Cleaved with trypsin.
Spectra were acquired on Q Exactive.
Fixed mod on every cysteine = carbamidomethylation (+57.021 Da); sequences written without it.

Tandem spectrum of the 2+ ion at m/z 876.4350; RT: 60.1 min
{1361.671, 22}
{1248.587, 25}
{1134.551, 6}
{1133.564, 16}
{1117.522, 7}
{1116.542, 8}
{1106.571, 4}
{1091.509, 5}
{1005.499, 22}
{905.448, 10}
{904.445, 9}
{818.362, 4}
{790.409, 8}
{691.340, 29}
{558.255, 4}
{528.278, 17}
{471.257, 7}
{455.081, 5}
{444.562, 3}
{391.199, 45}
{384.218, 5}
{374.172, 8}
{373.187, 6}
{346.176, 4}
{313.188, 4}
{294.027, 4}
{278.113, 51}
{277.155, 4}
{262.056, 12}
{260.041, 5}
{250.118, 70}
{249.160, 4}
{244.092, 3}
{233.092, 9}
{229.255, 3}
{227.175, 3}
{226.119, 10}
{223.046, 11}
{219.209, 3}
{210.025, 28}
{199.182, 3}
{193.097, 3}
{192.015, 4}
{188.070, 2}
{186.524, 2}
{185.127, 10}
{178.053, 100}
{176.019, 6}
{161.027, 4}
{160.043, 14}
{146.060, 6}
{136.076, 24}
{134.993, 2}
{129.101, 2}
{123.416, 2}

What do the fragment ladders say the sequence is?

Neutral precursor mass: 1750.855 Da, from m/z 876.4350 at charge 2+.

y series (read from the C-terminus; start 19.018, water plus a proton):
y1 185.127: +166.109 = R(+10.01)
y2 313.188: +128.061 = Q
y4 471.257: +158.069 = maybe A + S, or G + T; order not shown
y5 528.278: +57.021 = G
y6 691.340: +163.062 = Y
y7 790.409: +99.069 = V
y8 904.445: +114.036 = N
y9 1005.499: +101.054 = T
y10 1133.564: +128.065 = Q
y11 1248.587: +115.023 = D
y12 1361.671: +113.084 = L/I
Remainder from the last y ion to MH+: 390.19 = an unassigned stretch

b ions in order from the N-terminus, measured from a proton (1.007):
b2 278.113: +277.106 = maybe N + Y; order not shown
b3 391.199: +113.086 = L/I

Combined: [277.106]LLDQTNVYG[158.069]QR[Label:13C(6)15N(4)]. These steps give only the mass of each gap. Leu and Ile weigh the same, so both are written L.

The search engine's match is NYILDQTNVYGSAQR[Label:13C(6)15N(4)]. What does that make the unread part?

- NY: calculated 277.106, observed 277.106
- SA: calculated 158.069, observed 158.069
The peptide's calculated mass is 1750.851 Da.

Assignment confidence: very high, 99%
Assigned peaks: {"Y immonium": 136.076, "y1": 185.127, "internal-IL-28": 199.182, "internal-IL": 227.175, "internal-DQ": 244.092, "internal-YI-28": 249.160, "a2": 250.118, "internal-YI": 277.155, "b2": 278.113, "y2": 313.188, "b3-18": 373.187, "b3-17": 374.172, "b3": 391.199, "y4": 471.257, "y5": 528.278, "y6": 691.340, "y7": 790.409, "y8": 904.445, "y8 M+1": 905.448, "y9": 1005.499, "y10-17": 1116.542, "y10": 1133.564, "y11": 1248.587, "y12": 1361.671}